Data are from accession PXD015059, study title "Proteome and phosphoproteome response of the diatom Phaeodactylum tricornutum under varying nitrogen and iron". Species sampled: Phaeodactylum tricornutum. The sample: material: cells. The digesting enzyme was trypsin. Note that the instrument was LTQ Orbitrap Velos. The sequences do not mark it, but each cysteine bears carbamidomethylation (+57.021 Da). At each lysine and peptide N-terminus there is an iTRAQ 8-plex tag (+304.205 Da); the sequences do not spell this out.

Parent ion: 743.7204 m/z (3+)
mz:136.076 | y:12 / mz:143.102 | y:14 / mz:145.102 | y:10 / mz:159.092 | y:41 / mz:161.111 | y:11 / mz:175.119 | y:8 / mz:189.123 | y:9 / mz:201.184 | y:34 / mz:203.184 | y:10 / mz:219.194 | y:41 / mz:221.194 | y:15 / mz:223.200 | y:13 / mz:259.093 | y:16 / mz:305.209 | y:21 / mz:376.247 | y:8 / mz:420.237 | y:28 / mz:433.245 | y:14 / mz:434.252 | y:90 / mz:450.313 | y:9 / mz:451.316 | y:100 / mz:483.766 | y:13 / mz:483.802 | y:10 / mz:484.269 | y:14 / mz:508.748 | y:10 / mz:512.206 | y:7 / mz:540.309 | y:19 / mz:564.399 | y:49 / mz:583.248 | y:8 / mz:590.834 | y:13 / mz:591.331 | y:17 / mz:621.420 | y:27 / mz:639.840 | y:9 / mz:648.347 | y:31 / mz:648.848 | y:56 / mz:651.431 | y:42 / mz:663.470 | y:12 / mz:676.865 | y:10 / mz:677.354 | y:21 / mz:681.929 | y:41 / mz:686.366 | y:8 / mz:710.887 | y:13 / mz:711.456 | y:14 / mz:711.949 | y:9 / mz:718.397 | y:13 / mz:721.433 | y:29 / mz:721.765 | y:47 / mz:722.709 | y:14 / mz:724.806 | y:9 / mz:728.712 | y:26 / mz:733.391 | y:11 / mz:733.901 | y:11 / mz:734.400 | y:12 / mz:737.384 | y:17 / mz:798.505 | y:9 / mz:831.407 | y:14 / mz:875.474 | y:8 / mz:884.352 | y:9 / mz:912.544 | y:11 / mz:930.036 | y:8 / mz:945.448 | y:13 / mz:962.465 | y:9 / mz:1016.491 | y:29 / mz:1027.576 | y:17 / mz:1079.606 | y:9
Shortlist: {"EPGNENAWDNFSIK": "confident, 99%"}
PTMs: only the fixed ones | Formula: C85[13C]14H149N25[15N]2O31 | Calculated monoisotopic mass: 2228.1323 Da | Mass error: +3.2 ppm | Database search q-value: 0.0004 | Source protein: Uncharacterized protein (PHATRDRAFT_49301, B7GA54) | Protein's organism: Phaeodactylum tricornutum | Measured neutral mass: 2228.139 Da | Order taken from the database: P2-E5
Fragment matches:
- y1 +K, 451.316
- y2 +I, 564.399
- y3 +S, 651.431
- y4 +F, 798.505
- y5 +N, 912.544
- y6 +D, 1027.576
- b1 +E, 434.252
- b5, 831.407
- b6 +N, 945.448
- b7 +A, 1016.491
- internal PGNEN, 512.206
- internal PGNENA, 583.248
- imm. W, 159.092
- cleaved tag, 305.209